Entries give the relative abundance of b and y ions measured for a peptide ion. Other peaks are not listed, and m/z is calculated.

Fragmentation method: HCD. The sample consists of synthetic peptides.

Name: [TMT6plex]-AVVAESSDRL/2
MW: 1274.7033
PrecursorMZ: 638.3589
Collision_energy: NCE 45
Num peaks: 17
132.1019 2 y(1)
288.2030 76 y(2)
301.2073 100 b(1)
400.2757 72 b(2)
403.2299 4 y(3)
490.2620 3 y(4)
499.3441 48 b(3)
570.3813 32 b(4)
572.8116 2 b(9)^2
577.2940 13 y(5)
699.4238 18 b(5)
706.3366 1 y(6)
777.3737 5 y(7)
786.4559 5 b(6)
876.4421 4 y(8)
975.5106 4 y(9)
988.5148 6 b(8)

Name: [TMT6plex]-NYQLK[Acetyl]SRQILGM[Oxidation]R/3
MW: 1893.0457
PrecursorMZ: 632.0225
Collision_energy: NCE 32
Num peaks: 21
175.1190 85 y(1)
344.2131 28 b(1)
379.1758 10 y(3)
459.7660 17 b(5)^2
492.2599 19 y(4)
507.2765 18 b(2)
573.8242 5 y(9)^2
581.3325 65 b(7)^2
605.3439 100 y(5)
635.3350 60 b(3)
645.3618 49 b(8)^2
694.3956 7 y(11)^2
701.9039 71 b(9)^2
733.4025 19 y(6)
748.4191 40 b(4)
758.4459 74 b(10)^2
775.9272 9 y(12)^2
786.9566 93 b(11)^2
860.4743 27 b(12)^2
918.5247 20 b(5)
1005.5566 8 b(6)

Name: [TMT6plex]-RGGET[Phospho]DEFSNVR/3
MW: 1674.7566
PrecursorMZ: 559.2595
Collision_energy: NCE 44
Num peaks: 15
175.1190 100 y(1)
193.6393 9 b(1)^2
222.1500 6 b(2)^2
250.6608 9 b(3)^2
274.1874 14 y(2)
315.1821 32 b(4)^2
386.2713 3 b(1)
388.2303 19 y(3)
463.2025 3 b(6)^2
475.2623 68 y(4)
500.3142 5 b(3)
622.3307 53 y(5)
629.3568 4 b(4)
751.3734 39 y(6)
866.4003 14 y(7)

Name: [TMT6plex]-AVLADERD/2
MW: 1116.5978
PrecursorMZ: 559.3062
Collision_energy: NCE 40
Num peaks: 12
134.0448 5 y(1)
290.1459 25 y(2)
301.2073 34 b(1)
400.2757 33 b(2)
419.1885 100 y(3)
492.7874 10 b(7)^2
513.3598 27 b(3)
584.3969 14 b(4)
699.4238 65 b(5)
718.3366 5 y(6)
817.4050 5 y(7)
828.4664 10 b(6)

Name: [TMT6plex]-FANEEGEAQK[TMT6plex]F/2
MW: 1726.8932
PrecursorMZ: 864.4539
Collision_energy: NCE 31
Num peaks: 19
377.2386 54 b(1)
448.2757 35 b(2)
523.3442 42 y(2)
562.3187 30 b(3)
651.4027 24 y(3)
691.3613 44 b(4)
722.4398 49 y(4)
781.9144 100 b(10)^2
820.4039 58 b(5)
851.4824 13 y(5)
877.4253 15 b(6)
908.5039 65 y(6)
1006.4679 57 b(7)
1037.5465 45 y(7)
1077.5050 32 b(8)
1166.5891 23 y(8)
1205.5636 38 b(9)
1280.6320 36 y(9)
1351.6691 61 y(10)

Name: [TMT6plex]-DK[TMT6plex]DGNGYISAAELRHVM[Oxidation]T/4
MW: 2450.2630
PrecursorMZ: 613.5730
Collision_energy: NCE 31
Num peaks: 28
120.0655 11 y(1)
267.1009 16 y(2)
345.1971 3 b(1)
366.1693 4 y(3)
386.7104 5 y(6)^2
409.2446 17 b(3)^2
451.2317 2 y(7)^2
486.7502 5 y(8)^2
494.7768 6 b(5)^2
503.2282 2 y(4)
523.2875 60 b(6)^2
565.7848 6 y(10)^2
604.8192 100 b(7)^2
650.3546 32 b(14)^3
659.3293 5 y(5)
661.3613 32 b(8)^2
696.0409 52 b(15)^3
704.8773 24 b(9)^2
729.0637 32 b(16)^3
740.3958 13 b(10)^2
772.4134 9 y(6)
775.9144 6 b(11)^2
778.0755 5 b(17)^3
840.4357 12 b(12)^2
901.4560 11 y(7)
972.4931 8 y(8)
1043.5303 5 y(9)
1130.5623 9 y(10)

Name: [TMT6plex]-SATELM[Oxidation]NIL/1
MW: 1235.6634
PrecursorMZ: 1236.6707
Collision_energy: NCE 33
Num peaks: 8
317.2022 16 b(1)
388.2393 21 b(2)
489.2870 26 b(3)
618.3297 100 b(4)
731.4137 76 b(5)
878.4491 20 b(6)
992.4920 32 b(7)
1105.5760 15 b(8)